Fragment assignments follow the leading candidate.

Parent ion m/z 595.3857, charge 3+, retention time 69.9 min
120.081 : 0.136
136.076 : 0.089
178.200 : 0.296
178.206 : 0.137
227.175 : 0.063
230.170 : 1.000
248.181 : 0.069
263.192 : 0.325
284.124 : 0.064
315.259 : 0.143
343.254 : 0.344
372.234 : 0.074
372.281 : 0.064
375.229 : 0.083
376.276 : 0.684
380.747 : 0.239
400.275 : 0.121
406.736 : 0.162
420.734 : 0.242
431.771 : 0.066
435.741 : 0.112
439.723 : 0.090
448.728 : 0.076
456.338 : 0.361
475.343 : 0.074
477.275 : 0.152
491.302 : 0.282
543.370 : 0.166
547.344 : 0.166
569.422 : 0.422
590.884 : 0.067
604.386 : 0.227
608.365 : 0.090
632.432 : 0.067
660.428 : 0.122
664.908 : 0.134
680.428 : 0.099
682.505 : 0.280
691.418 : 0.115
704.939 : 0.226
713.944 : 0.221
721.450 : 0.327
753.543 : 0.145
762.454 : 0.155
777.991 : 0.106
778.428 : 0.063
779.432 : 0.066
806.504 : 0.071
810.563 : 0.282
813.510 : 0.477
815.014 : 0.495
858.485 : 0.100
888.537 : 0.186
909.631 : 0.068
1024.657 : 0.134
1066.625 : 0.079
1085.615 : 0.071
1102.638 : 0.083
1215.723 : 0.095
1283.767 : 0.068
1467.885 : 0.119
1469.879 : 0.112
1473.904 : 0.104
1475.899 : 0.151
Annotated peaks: 376.276 is y(1), 491.302 is y(2), 604.386 is y(3), 380.747 is y(4)++, 1102.638 is y(8), 1215.723 is y(9), 608.365 is y(9)++, 664.908 is y(10)++, 721.450 is y(11)++, 343.254 is b(1), 456.338 is b(2), 569.422 is b(3), 682.505 is b(4), 753.543 is b(5), 810.563 is b(6), 909.631 is b(7), 1024.657 is b(8), 590.884 is b(9)++, 704.939 is b(11)++, 372.234 is y(4)-NH3++, 858.485 is y(5)-NH3, 1085.615 is y(8)-NH3, 315.259 is a(1), 227.175 is internal LL, 230.170 is cleaved tag
Best candidate: [+229.1629]-LLLLAGVDRLDK[+229.1629] (0.99)
Modifications: a TMT 6/10/11-plex tag on the N-terminus and a TMT 6/10/11-plex tag on K12 | Chemical formula: C76[13C]8H148N18[15N]2O21 | Matched intensity: 52% | Bonds covered: 11 of 11 | Species: Mus musculus | Neutral mass: 1783.135 Da

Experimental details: The sample analysed here came from Mus musculus. Sample conditions: run type: fraction series; material: liver; genotype: Hlcs floxed; time: 24 h fasted; tmt mix: eGFP-injected control and iCre-injected Hlcs liver knockout; fraction: 24. The protein sample was treated with trypsin for digestion. Run on Orbitrap Fusion Lumos, fragmented with HCD.